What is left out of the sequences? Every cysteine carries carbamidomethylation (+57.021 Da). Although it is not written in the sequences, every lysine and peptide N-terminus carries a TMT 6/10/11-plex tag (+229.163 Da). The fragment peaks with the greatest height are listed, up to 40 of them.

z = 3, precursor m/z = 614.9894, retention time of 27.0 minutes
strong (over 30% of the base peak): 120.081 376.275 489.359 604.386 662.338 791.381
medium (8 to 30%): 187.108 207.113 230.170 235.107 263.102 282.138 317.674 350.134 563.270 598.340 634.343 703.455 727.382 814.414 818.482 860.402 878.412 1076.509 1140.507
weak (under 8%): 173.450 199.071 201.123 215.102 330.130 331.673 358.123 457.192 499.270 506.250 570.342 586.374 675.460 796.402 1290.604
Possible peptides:
1. M[Oxidation]EGVESFDVDIK (confidence 99%)
Mods: oxidation on M1
Chemical formula: C75[13C]8H133N15[15N]2O27S
Cleavages seen: 10 of 11
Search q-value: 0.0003
Order not fixed by the main ion series: M1-E2
Peak labels:
m/z 376.275: y1 +K
m/z 489.359: y2 +I
m/z 604.386: y3 +D
m/z 703.455: y4 +V
m/z 818.482: y5 +D
m/z 506.250: b2 +M[Oxidation]E
m/z 563.270: b3 +G
m/z 662.338: b4 +V
m/z 791.381: b5 +E
m/z 878.412: b6 +S
m/z 1140.507: b8 +FD
m/z 586.374: y3-H2O
m/z 499.270: b3-CH4SO
m/z 598.340: b4-CH4SO
m/z 727.382: b5-CH4SO
m/z 814.414: b6-CH4SO
m/z 860.402: b6-H2O
m/z 1076.509: b8-CH4SO
m/z 1290.604: b10-CH4SO
m/z 634.343: a4
m/z 187.108: int. DV-CO
m/z 207.113: int. SF-CO
m/z 215.102: int. DV
m/z 235.107: int. SF
m/z 263.102: int. FD
m/z 330.130: int. DVD
m/z 350.134: int. SFD
m/z 120.081: Imm-F
m/z 230.170: tag ion

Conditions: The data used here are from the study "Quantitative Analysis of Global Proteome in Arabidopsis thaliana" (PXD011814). Sampled organism(s): Arabidopsis thaliana. Proteolytic enzyme: trypsin. Instrument: Q Exactive, HCD.